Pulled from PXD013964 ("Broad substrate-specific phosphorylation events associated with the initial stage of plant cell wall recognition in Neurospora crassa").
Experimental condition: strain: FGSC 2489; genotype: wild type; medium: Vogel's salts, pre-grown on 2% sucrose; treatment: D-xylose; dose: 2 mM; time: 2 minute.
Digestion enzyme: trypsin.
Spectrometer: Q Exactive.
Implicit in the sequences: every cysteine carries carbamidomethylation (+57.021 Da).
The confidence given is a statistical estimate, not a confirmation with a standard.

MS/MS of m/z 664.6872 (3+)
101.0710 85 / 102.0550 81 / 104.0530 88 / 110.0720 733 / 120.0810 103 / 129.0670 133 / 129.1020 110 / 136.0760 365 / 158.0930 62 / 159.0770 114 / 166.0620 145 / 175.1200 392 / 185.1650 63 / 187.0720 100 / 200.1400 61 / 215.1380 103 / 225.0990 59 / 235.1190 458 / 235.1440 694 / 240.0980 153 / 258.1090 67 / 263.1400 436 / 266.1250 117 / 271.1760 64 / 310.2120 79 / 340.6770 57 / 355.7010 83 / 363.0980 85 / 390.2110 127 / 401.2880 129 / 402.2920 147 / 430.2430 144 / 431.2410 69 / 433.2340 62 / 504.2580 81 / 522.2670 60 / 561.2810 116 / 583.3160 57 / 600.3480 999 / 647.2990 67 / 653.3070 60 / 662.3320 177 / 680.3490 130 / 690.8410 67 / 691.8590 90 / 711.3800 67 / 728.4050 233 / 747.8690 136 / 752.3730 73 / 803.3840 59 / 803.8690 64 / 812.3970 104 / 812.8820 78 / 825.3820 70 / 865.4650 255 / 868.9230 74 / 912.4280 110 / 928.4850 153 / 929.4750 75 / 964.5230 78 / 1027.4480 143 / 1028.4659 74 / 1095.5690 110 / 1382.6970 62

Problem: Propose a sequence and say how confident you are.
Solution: YVLPHSTVMVHQPLGGTR
How sure: almost certain, 99%
Could also be: none found

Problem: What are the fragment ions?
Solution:
101.0710	imm Q
104.0530	imm M
110.0720	imm H
136.0760	imm Y
158.0930	y1-NH3
159.0770	int GT
175.1200	y1
225.0990	int HS
235.1190	int PH
235.1440	a2
263.1400	b2
266.1250	int HQ
310.2120	int VLP
355.7010	y7-H2O++
390.2110	y4
433.2340	y8++
522.2670	int PHSTV
583.3160	y6-NH3
600.3480	y6
653.3070	int PHSTVM
691.8590	y13++
711.3800	y7-NH3
728.4050	y7
865.4650	y8
964.5230	y9
1095.5690	y10
1382.6970	y13